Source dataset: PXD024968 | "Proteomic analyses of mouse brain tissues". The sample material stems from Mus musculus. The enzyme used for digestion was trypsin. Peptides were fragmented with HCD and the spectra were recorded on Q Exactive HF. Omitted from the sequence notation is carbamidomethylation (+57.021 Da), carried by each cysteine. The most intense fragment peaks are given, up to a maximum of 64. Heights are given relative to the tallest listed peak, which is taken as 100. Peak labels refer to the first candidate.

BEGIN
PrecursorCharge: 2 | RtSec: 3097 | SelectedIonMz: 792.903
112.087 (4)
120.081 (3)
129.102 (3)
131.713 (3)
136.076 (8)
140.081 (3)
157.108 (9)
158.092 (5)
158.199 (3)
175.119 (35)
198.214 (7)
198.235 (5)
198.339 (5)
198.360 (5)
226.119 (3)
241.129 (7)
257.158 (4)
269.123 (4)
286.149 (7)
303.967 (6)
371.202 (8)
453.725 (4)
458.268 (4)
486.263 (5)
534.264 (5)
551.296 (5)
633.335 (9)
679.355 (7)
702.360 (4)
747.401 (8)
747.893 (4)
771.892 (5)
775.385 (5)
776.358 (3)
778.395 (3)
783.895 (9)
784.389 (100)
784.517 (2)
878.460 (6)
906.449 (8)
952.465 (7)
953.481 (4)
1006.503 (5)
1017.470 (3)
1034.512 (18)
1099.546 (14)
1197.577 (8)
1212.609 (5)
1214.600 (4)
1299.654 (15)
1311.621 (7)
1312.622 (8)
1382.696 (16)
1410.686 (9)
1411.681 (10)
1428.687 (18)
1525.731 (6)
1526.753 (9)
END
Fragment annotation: 784.389 p-NH3^2, 175.119 y1, 1428.687 y11, 1034.512 b8, 1382.696 a11, 1299.654 y10, 1099.546 y8, 1411.681 y11-NH3, 157.108 y1-H2O, 1410.686 b11, 783.895 p-H2O^2, 633.335 b5, 906.449 b7, 136.076 imm Y, 371.202 y3-NH3, 1312.622 b10 isotope, 1197.577 b9, 286.149 b2, 679.355 y5, 952.465 y7, 1311.621 b10, 878.460 a7, 1212.609 y9, 158.092 y1-NH3, 486.263 b4, 534.264 y4-NH3, 551.296 y4, 112.087 imm R-NH3, 453.725 b7^2, 269.123 b2-NH3, 257.158 y2-NH3, 1017.470 b8-NH3, 120.081 imm F
Best hit: RESIFCIQYNVR
Confidence: 99%
Modifications: only the fixed ones
Elemental formula: C69H109N21O20S
Backbone bonds with an ion: 10 of 11
Precursor neutral mass: 1583.791 Da
Residues whose order the peaks leave open: C6-I7